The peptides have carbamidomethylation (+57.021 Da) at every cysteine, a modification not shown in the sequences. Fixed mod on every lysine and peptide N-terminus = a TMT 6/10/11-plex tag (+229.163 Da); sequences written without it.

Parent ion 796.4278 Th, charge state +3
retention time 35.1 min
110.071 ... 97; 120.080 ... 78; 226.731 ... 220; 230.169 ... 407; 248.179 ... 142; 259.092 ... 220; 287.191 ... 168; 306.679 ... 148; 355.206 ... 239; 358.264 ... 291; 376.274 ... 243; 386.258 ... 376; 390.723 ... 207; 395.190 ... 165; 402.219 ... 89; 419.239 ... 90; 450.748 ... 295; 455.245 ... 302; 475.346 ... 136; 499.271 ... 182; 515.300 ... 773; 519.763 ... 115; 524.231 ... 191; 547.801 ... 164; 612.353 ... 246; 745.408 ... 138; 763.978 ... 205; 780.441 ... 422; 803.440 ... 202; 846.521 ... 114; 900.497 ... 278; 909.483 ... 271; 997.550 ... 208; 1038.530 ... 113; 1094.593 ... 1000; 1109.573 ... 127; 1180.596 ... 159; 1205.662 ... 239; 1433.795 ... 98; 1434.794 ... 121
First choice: GVEPPAEEAALPPPPTSVPFR (high)
PTMs: only the fixed ones
Molecular formula: C107[13C]4H172N25[15N]O32
Calculated mass: 2386.2736 Da
Precursor mass error: -5.0 ppm
Matched intensity: 70%
Bond coverage: 14 of 20
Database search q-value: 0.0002
Precursor neutral mass: 2386.262 Da
Residues the ladder does not order: P5-A6, P15-V18, P19-R21
Ion assignments: y3 419.239; y7 803.440; y7(2+) 402.219; y8 900.497; y8(2+) 450.748; y9 997.550; y9(2+) 499.271; y10 1094.593; y10(2+) 547.801; b1 287.191; b2 386.258; b3 515.300; b4 612.353; b6 780.441; b7 909.483; b8 1038.530; b9 1109.573; b10 1180.596; a2 358.264; internal EE 259.092; internal EPPA 395.190; internal PPAEE 524.231; Imm-F 120.080; tag ion 230.169

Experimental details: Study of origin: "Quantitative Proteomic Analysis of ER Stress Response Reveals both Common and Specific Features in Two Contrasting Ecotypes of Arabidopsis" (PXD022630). The specimen is from Arabidopsis thaliana. Recorded for this sample: material: whole seedlings. Cleaved with trypsin. MS instrument: Q Exactive | fragmentation: HCD.